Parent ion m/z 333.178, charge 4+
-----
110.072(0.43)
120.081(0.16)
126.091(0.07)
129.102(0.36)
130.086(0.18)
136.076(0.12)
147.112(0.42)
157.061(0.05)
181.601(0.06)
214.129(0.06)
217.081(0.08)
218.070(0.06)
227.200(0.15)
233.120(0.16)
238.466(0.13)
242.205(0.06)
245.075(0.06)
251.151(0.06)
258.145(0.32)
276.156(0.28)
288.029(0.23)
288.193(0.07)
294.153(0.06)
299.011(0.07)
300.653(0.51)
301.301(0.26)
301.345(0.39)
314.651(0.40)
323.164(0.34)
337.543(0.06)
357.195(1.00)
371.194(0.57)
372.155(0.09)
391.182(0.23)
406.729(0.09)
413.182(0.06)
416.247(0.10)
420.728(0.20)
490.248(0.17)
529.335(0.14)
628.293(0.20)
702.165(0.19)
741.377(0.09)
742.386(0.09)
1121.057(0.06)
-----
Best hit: HGRNYIVVDEK (near certain, 99%)
Modifications: none
Molecular formula: C58H92N18O18
Theoretical neutral mass: 1328.6837 Da
Bonds covered: 7 of 10
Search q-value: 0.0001
Order not fixed by the main ion series: H1-N4
Explained peaks: 110.072: imm H | 129.102: y1-H2O | 130.086: y1-NH3 | 136.076: imm Y | 147.112: y1 | 214.129: internal GR | 217.081: internal DE-CO | 233.120: b4²⁺ | 245.075: internal DE | 258.145: y2-H2O | 276.156: y2 | 314.651: b5²⁺ | 371.194: b6²⁺ | 391.182: y3 | 420.728: b7²⁺ | 490.248: y4 | 628.293: b5 | 741.377: b6

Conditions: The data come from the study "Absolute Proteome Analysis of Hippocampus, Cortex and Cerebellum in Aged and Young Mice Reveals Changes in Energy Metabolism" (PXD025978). Sample species: Mus musculus. The sample: strain: C57BL/10J; extract: SDS lysate, MED FASP LysC and trypsin digest. Proteins were subjected to digestion with trypsin. Mass spectrometer: Q Exactive HF. Fragmentation method: HCD.